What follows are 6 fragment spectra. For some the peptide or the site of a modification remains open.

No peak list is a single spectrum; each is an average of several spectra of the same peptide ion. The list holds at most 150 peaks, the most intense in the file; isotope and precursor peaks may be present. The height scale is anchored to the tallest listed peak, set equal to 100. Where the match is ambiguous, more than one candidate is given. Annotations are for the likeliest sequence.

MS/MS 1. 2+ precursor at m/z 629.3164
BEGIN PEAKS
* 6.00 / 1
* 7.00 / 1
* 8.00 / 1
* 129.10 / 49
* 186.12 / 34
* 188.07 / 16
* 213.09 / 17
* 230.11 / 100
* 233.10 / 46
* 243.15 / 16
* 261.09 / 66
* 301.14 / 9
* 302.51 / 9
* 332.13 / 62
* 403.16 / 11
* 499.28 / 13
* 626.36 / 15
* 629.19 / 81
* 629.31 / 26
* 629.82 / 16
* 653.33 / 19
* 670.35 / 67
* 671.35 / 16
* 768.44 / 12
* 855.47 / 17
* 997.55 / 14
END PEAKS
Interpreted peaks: [(230.11, "y2+"), (670.35, "y6+"), (855.47, "y8+"), (997.55, "y10+"), (499.28, "y10++"), (261.09, "b2+"), (332.13, "b3+"), (403.16, "b4+"), (213.09, "y2-NH3+"), (653.33, "y6-NH3+"), (233.10, "a2+"), (629.31, "p++"), (186.12, "GK internal"), (243.15, "NK internal"), (629.82, "p++ 13C"), (671.35, "y6+ 13C")]
Peptide candidates:
1. MEAAGKPTNKPN (prob. 0.90)

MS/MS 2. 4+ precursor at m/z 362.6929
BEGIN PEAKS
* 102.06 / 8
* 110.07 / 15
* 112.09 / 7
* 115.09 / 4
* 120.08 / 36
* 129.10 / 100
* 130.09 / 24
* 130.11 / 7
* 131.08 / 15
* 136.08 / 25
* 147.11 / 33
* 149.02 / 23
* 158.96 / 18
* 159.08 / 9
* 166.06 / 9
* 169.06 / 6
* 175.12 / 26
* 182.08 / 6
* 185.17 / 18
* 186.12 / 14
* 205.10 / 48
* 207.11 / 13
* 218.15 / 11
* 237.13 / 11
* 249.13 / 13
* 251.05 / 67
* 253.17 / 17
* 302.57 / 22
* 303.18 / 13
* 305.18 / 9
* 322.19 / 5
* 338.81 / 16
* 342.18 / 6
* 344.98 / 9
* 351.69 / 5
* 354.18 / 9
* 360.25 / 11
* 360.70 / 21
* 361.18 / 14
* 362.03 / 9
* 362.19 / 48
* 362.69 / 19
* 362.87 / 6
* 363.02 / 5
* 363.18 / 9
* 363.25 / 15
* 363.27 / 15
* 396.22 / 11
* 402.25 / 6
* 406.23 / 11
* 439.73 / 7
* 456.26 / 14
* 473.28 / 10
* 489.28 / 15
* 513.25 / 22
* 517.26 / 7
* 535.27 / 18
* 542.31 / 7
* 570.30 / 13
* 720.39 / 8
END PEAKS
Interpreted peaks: [(147.11, "y1+"), (218.15, "y2+"), (305.18, "y3+"), (406.23, "y4+"), (535.27, "y5+"), (720.39, "y7+"), (360.70, "y7++"), (396.22, "y8++"), (439.73, "y9++"), (456.26, "b4+"), (570.30, "b5+"), (129.10, "y1-H2O+"), (130.09, "y1-NH3+"), (517.26, "y5-H2O+"), (351.69, "y7-H2O++"), (253.17, "b2-NH3+"), (513.25, "b10-NH3++"), (542.31, "a5+"), (362.69, "p++++"), (102.06, "imm E"), (112.09, "imm R-NH3"), (130.11, "y1-H2O+ 13C")]
Peptide candidates:
1. LREGNSAGKETSAK (prob. 0.99)

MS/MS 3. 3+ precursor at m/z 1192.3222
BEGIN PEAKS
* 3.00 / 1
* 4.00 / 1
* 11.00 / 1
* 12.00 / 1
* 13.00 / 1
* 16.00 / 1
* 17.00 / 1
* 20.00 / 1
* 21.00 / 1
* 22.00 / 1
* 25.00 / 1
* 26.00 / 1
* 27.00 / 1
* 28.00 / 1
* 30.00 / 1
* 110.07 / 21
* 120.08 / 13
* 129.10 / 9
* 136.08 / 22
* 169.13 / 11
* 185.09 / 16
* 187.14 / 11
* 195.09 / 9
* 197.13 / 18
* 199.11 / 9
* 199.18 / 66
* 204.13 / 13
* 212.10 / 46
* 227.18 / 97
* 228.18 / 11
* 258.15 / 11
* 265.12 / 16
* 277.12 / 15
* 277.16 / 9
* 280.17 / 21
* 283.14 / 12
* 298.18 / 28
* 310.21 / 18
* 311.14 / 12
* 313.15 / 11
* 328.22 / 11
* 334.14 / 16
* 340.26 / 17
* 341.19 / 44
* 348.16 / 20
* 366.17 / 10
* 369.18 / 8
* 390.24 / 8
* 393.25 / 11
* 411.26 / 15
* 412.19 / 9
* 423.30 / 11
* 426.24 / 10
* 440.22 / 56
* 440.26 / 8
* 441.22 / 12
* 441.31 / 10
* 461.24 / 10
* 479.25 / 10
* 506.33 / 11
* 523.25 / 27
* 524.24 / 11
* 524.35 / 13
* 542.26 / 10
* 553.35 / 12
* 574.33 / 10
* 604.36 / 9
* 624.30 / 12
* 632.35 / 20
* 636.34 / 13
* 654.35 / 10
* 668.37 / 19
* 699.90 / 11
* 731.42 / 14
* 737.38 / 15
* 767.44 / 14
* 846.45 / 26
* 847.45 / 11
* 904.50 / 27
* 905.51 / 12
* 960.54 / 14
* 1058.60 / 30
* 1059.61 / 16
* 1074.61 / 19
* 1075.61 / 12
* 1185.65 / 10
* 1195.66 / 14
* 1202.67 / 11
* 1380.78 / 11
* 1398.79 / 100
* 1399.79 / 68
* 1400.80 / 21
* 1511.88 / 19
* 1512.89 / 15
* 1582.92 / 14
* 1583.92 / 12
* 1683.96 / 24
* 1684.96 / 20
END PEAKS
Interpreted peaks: [(204.13, "y2+"), (341.19, "y3+"), (440.26, "y4+"), (553.35, "y5+"), (668.37, "y6+"), (767.44, "y7+"), (904.50, "y8+"), (1074.61, "y10+"), (1202.67, "y11+"), (1398.79, "y13+"), (699.90, "y13++"), (1511.88, "y14+"), (1582.92, "y15+"), (1683.96, "y16+"), (227.18, "b2+"), (340.26, "b3+"), (441.31, "b4+"), (129.10, "y1-H2O+"), (1185.65, "y11-NH3+"), (1380.78, "y13-H2O+"), (423.30, "b4-H2O+"), (524.35, "b5-H2O+"), (199.18, "a2+"), (169.13, "PV-CO internal"), (195.09, "HG internal"), (197.13, "PV internal"), (199.11, "TP internal"), (212.10, "PN internal"), (258.15, "GVT internal"), (265.12, "TY internal"), (277.12, "FE internal"), (280.17, "VTP-H2O internal"), (283.14, "YF-CO internal"), (298.18, "VTP internal"), (310.21, "LPV internal"), (311.14, "YF internal"), (313.15, "TPN internal"), (328.22, "LLT internal"), (334.14, "FEG internal"), (348.16, "TTY-H2O internal"), (366.17, "TTY internal"), (412.19, "TYF internal"), (426.24, "TPNL internal"), (440.22, "PNLD internal"), (479.25, "LTTY internal"), (632.35, "PVQGLH internal"), (654.35, "PNLDTI internal"), (110.07, "imm H"), (120.08, "imm F"), (136.08, "imm Y"), (228.18, "b2+ 13C"), (441.22, "PNLD internal 13C"), (905.51, "y8+ 13C"), (1075.61, "y10+ 13C"), (1399.79, "y13+ 13C"), (1400.80, "y13+ 13C2"), (1512.89, "y14+ 13C"), (1583.92, "y15+ 13C"), (1684.96, "y16+ 13C")]
Peptide candidates:
1. LLLTTYFEGVTPNLDTITALPVQGLHVDLVHGK (prob. 0.99)

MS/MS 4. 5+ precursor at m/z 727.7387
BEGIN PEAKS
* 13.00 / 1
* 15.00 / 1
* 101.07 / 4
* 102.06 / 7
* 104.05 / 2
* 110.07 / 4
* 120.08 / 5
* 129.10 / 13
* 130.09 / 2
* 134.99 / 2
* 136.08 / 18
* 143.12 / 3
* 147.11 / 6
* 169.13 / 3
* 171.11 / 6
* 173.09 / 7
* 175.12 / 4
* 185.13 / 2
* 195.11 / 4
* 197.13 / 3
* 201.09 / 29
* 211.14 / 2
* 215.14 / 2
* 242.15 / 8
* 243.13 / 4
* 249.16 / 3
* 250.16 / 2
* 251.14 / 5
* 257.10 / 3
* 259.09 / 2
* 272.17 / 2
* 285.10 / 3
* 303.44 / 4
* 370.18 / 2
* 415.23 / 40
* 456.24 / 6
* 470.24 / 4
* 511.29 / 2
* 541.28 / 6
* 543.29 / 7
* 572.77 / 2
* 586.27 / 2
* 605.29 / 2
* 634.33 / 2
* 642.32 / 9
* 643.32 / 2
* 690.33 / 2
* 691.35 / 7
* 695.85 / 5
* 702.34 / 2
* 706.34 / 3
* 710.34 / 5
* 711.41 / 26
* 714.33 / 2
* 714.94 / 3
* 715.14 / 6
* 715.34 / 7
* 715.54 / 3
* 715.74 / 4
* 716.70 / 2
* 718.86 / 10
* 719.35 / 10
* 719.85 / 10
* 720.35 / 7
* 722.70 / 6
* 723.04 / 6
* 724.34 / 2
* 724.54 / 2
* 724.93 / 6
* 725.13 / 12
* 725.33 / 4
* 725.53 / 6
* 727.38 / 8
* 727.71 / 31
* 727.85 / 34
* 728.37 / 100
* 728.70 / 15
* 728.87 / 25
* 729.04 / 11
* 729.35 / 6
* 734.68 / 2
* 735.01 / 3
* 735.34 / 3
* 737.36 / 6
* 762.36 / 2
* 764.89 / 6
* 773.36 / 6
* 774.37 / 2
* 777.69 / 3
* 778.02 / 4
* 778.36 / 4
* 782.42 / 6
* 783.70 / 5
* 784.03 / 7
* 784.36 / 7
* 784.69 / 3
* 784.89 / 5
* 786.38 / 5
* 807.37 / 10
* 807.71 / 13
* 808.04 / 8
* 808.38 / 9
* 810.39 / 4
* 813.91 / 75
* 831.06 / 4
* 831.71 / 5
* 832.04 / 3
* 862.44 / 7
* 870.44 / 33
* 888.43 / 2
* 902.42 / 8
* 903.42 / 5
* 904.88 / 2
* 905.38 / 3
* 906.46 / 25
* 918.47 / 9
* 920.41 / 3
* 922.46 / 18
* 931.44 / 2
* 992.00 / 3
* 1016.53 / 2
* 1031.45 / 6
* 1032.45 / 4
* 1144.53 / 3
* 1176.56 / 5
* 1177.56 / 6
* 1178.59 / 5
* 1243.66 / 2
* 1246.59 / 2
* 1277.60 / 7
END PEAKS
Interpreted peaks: [(147.11, "y1+"), (541.28, "y5+"), (642.32, "y6+"), (773.36, "y7+"), (1144.53, "y10+"), (572.77, "y10++"), (706.34, "y19+++"), (285.10, "b2+"), (902.42, "b7+"), (1031.45, "b8+"), (1277.60, "b10+"), (734.68, "b18+++"), (783.70, "b19+++"), (807.37, "b20+++"), (831.06, "b21+++"), (129.10, "y1-H2O+"), (130.09, "y1-NH3+"), (992.00, "b16-NH3++"), (714.94, "p-CH4SO^5"), (724.34, "p-NH3^5"), (101.07, "imm Q"), (102.06, "imm E"), (104.05, "imm M"), (110.07, "imm H"), (120.08, "imm F"), (643.32, "y6+ 13C"), (715.14, "p-CH4SO^5 13C"), (715.34, "p-CH4SO^5 13C2"), (715.54, "p-CH4SO^5 13C3"), (724.54, "p-NH3^5 13C"), (735.01, "b18+++ 13C"), (735.34, "b18+++ 13C2"), (774.37, "y7+ 13C"), (784.03, "b19+++ 13C"), (784.36, "b19+++ 13C2"), (784.69, "b19+++ 13C3"), (807.71, "b20+++ 13C"), (808.04, "b20+++ 13C2"), (808.38, "b20+++ 13C3"), (903.42, "b7+ 13C"), (1032.45, "b8+ 13C")]
Peptide candidates:
1. M(ox)HQFDKVEM(ox)VQIVRPEDSM(ox)AALEEMTGHAEK (prob. 0.90)

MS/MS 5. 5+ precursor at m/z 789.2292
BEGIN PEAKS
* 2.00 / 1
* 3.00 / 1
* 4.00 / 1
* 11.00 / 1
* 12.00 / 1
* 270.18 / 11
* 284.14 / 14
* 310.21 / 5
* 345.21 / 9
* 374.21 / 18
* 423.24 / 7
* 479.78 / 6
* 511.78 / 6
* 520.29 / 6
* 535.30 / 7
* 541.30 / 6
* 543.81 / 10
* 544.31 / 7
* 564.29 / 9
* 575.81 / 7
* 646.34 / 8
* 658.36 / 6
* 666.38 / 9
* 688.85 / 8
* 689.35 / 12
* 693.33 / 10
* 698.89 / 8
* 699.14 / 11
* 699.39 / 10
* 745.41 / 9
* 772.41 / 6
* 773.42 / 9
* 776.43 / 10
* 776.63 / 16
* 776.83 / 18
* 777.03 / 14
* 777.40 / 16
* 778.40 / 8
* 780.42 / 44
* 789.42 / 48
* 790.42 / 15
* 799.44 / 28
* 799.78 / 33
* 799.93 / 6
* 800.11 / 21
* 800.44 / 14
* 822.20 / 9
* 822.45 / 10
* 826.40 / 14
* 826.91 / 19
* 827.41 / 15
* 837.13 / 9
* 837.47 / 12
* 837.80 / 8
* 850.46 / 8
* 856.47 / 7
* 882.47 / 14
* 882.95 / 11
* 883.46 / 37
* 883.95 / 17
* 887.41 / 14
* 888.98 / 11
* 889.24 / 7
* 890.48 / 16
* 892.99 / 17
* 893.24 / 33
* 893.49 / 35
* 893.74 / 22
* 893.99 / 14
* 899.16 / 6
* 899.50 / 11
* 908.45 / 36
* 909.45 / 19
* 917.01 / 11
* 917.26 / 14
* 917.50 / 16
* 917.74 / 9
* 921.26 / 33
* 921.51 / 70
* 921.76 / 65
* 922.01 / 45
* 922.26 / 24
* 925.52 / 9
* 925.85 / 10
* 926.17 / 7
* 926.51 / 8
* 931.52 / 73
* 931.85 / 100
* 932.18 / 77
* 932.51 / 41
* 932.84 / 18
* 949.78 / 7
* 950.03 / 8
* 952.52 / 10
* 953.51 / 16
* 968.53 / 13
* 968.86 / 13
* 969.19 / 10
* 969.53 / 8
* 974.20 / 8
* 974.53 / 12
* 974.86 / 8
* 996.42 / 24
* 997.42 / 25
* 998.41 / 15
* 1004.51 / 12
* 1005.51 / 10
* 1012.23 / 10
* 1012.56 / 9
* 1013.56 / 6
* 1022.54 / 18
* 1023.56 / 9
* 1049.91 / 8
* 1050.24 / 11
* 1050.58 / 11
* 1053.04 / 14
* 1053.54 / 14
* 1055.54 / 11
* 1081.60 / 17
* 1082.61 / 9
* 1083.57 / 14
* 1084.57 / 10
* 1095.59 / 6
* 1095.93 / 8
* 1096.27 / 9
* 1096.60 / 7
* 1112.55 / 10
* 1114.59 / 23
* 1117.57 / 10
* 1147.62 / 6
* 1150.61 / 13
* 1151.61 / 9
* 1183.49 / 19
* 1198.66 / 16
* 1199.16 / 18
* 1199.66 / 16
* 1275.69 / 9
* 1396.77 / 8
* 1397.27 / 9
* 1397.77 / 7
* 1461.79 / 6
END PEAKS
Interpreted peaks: [(345.21, "y3+"), (646.34, "y6+"), (745.41, "y7+"), (882.47, "y8+"), (953.51, "y9+"), (1081.60, "y10+"), (541.30, "y10++"), (666.38, "y12++"), (1198.66, "y21++"), (799.44, "y21+++"), (837.13, "y22+++"), (899.16, "y23+++"), (1396.77, "y24++"), (931.52, "y24+++"), (974.20, "y25+++"), (1049.91, "y27+++"), (1095.59, "y28+++"), (374.21, "b3+"), (658.36, "b6+"), (1022.54, "b9+"), (511.78, "b9++"), (1150.61, "b10+"), (575.81, "b10++"), (822.45, "b14++"), (310.21, "b3-CH4SO+"), (777.40, "b7-H2O+"), (776.43, "p-CH4SO^5"), (776.63, "p-CH4SO^5 13C"), (776.83, "p-CH4SO^5 13C2"), (777.03, "p-CH4SO^5 13C3"), (778.40, "b7-H2O+ 13C"), (799.78, "y21+++ 13C"), (800.11, "y21+++ 13C2"), (800.44, "y21+++ 13C3"), (837.47, "y22+++ 13C"), (837.80, "y22+++ 13C2"), (899.50, "y23+++ 13C"), (931.85, "y24+++ 13C"), (932.18, "y24+++ 13C2"), (932.51, "y24+++ 13C3"), (974.53, "y25+++ 13C"), (974.86, "y25+++ 13C2"), (1023.56, "b9+ 13C"), (1050.24, "y27+++ 13C"), (1050.58, "y27+++ 13C2"), (1082.61, "y10+ 13C"), (1095.93, "y28+++ 13C"), (1096.27, "y28+++ 13C2"), (1096.60, "y28+++ 13C3"), (1151.61, "b10+ 13C"), (1199.16, "y21++ 13C"), (1199.66, "y21++ 13C2"), (1397.27, "y24++ 13C"), (1397.77, "y24++ 13C2")]
Peptide candidates:
1. M(ox)IIGNIHNLQPWLPQELRQAIEHIKAHVTAETPK (prob. 0.90)

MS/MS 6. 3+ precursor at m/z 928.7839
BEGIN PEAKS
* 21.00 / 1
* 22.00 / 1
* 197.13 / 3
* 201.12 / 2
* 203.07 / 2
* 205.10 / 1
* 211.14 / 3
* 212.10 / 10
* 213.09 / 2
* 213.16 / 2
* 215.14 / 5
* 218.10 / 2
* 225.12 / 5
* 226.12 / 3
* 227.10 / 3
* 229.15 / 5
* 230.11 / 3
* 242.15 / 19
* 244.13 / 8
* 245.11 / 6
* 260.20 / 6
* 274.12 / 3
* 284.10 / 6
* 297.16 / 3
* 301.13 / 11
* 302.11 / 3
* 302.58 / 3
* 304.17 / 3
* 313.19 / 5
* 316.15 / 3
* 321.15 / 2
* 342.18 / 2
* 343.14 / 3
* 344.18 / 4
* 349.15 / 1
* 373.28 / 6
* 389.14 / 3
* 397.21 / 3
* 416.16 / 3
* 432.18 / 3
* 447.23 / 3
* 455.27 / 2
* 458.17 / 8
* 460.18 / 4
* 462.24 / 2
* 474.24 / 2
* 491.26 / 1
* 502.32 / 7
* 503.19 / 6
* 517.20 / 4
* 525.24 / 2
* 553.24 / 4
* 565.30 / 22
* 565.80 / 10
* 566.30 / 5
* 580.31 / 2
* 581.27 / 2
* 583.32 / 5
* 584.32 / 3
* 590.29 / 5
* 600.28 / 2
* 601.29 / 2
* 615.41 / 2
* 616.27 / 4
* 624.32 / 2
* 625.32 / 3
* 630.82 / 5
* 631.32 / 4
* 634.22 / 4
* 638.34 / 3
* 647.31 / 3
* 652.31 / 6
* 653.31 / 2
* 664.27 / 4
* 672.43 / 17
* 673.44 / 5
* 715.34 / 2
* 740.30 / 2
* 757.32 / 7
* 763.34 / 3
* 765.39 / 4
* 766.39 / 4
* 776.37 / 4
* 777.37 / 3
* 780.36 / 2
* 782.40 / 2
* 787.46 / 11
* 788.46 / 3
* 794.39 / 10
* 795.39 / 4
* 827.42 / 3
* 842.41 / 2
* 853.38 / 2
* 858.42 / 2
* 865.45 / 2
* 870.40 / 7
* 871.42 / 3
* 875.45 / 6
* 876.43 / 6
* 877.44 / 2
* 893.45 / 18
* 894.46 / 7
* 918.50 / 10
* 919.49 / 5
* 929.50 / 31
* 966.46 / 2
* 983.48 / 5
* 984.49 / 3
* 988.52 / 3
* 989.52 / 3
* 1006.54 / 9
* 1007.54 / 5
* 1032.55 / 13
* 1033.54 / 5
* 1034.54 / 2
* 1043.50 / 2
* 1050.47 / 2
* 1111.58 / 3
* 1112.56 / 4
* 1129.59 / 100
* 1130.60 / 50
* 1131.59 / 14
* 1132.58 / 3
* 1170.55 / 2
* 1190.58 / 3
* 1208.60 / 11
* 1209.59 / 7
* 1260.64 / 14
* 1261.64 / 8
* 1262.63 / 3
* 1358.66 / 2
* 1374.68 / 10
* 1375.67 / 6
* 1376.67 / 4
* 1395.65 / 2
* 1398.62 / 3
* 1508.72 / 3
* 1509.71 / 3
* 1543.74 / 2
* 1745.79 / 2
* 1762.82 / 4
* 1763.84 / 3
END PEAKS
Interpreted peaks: [(260.20, "y2+"), (373.28, "y3+"), (502.32, "y4+"), (615.41, "y5+"), (672.43, "y6+"), (787.46, "y7+"), (918.50, "y8+"), (1032.55, "y9+"), (1129.59, "y10+"), (565.30, "y10++"), (1260.64, "y11+"), (630.82, "y11++"), (1374.68, "y12+"), (242.15, "b2+"), (313.19, "b3+"), (590.29, "b6+"), (647.31, "b7+"), (794.39, "b8+"), (893.45, "b9+"), (1006.54, "b10+"), (1208.60, "b12+"), (1111.58, "y10-H2O+"), (1112.56, "y10-NH3+"), (780.36, "y13-NH3++"), (1170.55, "y20-H2O++"), (225.12, "b2-NH3+"), (776.37, "b8-H2O+"), (875.45, "b9-H2O+"), (876.43, "b9-NH3+"), (988.52, "b10-H2O+"), (1190.58, "b12-H2O+"), (766.39, "a8+"), (865.45, "a9+"), (201.12, "IS internal"), (203.07, "SD internal"), (205.10, "GF internal"), (212.10, "PN internal"), (213.16, "VI internal"), (304.17, "GFV internal"), (316.15, "ISD internal"), (343.14, "NMP internal"), (349.15, "AGGY internal"), (458.17, "PNMD internal"), (565.80, "y10++ 13C"), (566.30, "y10++ 13C2"), (631.32, "y11++ 13C"), (673.44, "y6+ 13C"), (777.37, "b8-H2O+ 13C"), (788.46, "y7+ 13C"), (795.39, "b8+ 13C"), (877.44, "b9-NH3+ 13C"), (894.46, "b9+ 13C"), (919.49, "y8+ 13C"), (989.52, "b10-H2O+ 13C"), (1007.54, "b10+ 13C"), (1033.54, "y9+ 13C"), (1034.54, "y9+ 13C2"), (1130.60, "y10+ 13C"), (1131.59, "y10+ 13C2"), (1132.58, "y10+ 13C3"), (1209.59, "b12+ 13C"), (1261.64, "y11+ 13C"), (1262.63, "y11+ 13C2"), (1375.67, "y12+ 13C"), (1376.67, "y12+ 13C2")]
Peptide candidates:
1. LQAGGYGFVISDW(ox)NMPNMDGLELLK (prob. 0.75)
2. LQAGGYGFVISDWNM(ox)PNMDGLELLK (prob. 0.20)
These differ only in where the modification sits.

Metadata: The sample originates from Escherichia coli. The experiment used HCD for fragmentation.